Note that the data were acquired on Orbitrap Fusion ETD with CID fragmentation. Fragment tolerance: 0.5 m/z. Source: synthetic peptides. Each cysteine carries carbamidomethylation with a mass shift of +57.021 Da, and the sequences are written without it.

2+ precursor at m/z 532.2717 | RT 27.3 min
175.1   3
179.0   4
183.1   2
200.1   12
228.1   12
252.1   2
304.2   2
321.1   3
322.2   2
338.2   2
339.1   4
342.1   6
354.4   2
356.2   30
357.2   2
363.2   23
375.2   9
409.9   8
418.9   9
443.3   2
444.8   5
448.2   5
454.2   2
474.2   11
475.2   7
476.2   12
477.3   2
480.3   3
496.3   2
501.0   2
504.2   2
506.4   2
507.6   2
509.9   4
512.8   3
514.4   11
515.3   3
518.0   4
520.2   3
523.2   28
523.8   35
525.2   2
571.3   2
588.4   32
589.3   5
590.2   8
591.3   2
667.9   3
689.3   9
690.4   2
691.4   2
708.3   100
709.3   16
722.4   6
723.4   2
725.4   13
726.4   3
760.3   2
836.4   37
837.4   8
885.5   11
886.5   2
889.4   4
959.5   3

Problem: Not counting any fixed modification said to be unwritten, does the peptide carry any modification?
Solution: No, there is none to report.

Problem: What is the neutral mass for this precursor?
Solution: 1062.529 Da, where the mass equals 2 times (m/z − 1.00728).

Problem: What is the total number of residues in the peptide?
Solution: 8 amino acid residues.

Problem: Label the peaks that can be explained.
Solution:
179.0: y1 +C
342.1: y2 +Y
708.3: y5 +PRI
836.4: y6 +Q
418.9: y6^2
228.1: b2 +NL
356.2: b3 +Q
722.4: b6 +PRI
885.5: b7 +Y
338.2: b3-H2O
339.1: b3-NH3
200.1: a2
523.2: precursor-H2O^2
357.2: b3 13C
709.3: y5 13C
723.4: b6 13C
837.4: y6 13C
886.5: b7 13C

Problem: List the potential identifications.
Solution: NLQPRIYC
How sure: 99%